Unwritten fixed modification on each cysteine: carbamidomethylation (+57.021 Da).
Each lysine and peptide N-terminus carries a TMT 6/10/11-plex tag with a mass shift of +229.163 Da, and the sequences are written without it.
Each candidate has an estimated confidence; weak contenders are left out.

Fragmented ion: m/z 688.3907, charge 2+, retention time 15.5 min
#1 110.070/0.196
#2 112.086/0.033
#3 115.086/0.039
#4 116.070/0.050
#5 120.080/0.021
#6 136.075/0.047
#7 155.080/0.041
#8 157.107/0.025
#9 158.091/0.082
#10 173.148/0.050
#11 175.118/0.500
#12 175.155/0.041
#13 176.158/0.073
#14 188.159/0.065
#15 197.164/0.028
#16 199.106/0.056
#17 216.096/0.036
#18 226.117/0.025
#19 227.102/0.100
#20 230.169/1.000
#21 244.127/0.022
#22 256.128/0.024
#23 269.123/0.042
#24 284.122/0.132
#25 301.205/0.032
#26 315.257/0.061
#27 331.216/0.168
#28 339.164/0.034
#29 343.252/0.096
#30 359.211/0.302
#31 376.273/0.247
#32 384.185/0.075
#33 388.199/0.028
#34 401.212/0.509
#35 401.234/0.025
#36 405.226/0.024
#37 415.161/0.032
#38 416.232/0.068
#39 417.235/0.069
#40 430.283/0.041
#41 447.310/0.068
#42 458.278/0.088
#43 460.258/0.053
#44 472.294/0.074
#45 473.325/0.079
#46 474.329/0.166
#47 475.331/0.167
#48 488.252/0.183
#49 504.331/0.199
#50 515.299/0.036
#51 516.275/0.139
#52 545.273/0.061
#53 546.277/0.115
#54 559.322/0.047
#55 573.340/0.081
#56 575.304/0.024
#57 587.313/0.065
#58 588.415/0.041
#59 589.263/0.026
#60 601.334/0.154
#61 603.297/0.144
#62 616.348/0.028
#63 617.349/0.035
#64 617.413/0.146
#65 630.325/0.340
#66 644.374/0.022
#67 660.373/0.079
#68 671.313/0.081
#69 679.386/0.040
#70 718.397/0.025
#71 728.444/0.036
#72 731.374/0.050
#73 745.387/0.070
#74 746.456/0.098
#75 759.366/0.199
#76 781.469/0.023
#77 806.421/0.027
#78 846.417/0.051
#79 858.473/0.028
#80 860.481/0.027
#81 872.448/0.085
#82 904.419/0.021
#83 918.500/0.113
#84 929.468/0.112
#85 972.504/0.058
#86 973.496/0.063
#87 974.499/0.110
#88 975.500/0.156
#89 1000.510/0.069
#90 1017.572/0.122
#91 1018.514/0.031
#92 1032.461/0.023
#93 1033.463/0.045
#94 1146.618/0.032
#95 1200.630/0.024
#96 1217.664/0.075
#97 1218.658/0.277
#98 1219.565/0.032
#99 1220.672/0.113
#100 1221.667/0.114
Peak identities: 230.169 -> tag ion | 630.325 -> b4 | 359.211 -> b1 | 376.273 -> y1 | 759.366 -> b5 | 504.331 -> y3 | 331.216 -> a1 | 617.413 -> y4 | 1017.572 -> y8 | 918.500 -> y7 | 929.468 -> b7 | 746.456 -> y5 | 458.278 -> b2 | 872.448 -> b6 | 1000.510 -> b8 | 447.310 -> y2 | 731.374 -> a5 | 430.283 -> a2 | 679.386 -> precursor-H2O++ | 728.444 -> y5-H2O | 515.299 -> b3
Best match: EVGDELGAK 90%
Modifications: only the fixed ones
Elemental formula: C54[13C]8H104N12[15N]2O20
Calculated monoisotopic mass: 1374.7760 Da
Precursor error: -6.7 ppm
Matched intensity: 37%
Bonds covered: 8 of 8
Residues whose order the peaks leave open: none

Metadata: The proteins were cleaved with trypsin. How were the ions fragmented? By HCD.